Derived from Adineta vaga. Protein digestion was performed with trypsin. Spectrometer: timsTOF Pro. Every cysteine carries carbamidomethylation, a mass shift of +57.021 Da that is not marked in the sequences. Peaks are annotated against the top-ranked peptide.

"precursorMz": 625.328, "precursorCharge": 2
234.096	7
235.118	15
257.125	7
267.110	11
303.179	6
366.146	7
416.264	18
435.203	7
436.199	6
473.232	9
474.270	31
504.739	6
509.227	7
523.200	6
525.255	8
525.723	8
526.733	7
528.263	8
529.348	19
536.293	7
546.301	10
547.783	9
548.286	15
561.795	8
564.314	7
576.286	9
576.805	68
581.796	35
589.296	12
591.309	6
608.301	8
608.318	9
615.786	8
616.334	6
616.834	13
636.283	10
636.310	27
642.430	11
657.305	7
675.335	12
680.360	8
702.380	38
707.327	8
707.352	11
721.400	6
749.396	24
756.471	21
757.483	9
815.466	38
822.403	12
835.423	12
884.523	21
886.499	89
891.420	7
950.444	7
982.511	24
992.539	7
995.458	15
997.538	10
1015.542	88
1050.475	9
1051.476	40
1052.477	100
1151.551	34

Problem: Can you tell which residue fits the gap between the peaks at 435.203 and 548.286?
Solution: The gap amounts to 113.083; the matching residue is leucine or isoleucine (L/I) at residue mass 113.084.

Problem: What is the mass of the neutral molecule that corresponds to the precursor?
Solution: Taking the proton mass 1.00728 off the m/z and then multiplying by 2 gives 1248.641 Da.

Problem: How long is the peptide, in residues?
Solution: 11 amino acid residues.

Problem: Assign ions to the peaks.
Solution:
474.27 y4
589.30 y5 +D
702.38 y6 +I
815.47 y7 +L
886.50 y8 +A
1015.54 y9 +E
576.81 y10++ +H
235.12 b2 +PH
435.20 b4 +EA
548.29 b5 +L
891.42 b8 +IDD
997.54 y9-H2O
616.33 parent-H2O++

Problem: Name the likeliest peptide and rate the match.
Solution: PHEALIDDLAR
Posterior probability: 99%

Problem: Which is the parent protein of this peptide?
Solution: Nuclear protein localization 4-like protein (EDS130_LOCUS12625, A0A814DK60, Adineta ricciae), residues 338 to 348 (shared; other genes: 7).